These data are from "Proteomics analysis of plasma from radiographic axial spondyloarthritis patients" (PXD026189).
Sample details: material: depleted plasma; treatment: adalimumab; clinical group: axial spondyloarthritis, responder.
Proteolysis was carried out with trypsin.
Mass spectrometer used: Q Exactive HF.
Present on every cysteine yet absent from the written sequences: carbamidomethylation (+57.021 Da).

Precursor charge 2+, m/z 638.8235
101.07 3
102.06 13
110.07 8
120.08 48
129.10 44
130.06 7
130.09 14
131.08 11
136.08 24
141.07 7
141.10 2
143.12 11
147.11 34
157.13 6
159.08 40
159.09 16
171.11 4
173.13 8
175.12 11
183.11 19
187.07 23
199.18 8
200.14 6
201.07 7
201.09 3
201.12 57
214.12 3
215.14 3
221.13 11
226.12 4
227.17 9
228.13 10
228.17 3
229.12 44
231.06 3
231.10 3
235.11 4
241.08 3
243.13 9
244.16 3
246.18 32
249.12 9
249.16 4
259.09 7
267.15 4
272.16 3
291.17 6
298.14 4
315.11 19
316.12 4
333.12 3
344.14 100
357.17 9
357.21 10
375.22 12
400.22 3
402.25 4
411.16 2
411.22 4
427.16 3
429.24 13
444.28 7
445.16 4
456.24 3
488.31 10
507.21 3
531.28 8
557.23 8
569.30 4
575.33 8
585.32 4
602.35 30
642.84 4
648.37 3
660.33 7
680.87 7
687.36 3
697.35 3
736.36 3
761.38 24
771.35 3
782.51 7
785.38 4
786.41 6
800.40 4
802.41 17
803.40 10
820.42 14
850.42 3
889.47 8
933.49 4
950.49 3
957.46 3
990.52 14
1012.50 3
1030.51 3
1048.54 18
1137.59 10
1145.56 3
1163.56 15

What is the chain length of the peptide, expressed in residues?
Length: 10 residues.

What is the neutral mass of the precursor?
Applying (m/z − 1.00728) × 2 yields 1275.632 Da.

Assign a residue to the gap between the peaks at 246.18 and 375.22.
For a gap of 129.04, the match is glutamate (E), with residue mass 129.04.

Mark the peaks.
- y1, 147.11
- y2, 246.18
- y3, 375.22
- y4, 488.31
- y5, 602.35
- y6, 820.42
- y9, 1163.56
- b2, 229.12
- b3, 344.14
- y1-18, 129.10
- y1-17, 130.09
- y2-18, 228.17
- y3-18, 357.21
- y5-17, 585.32
- y6-18, 802.41
- y6-17, 803.40
- y8-18, 1030.51
- a2, 201.12
- internal NL-28, 200.14
- internal LE-28, 215.14
- internal NL, 228.13
- internal DD, 231.06
- internal LE, 243.13
- internal W[Dioxidation]N, 333.12
- internal NLE, 357.17
- Imm-E, 102.06
- Imm-W, 159.09

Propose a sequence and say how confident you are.
IDDIW[Dioxidation]NLEVK (highly likely)

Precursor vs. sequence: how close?
Calc. m/z 638.8246, error -1.7 ppm.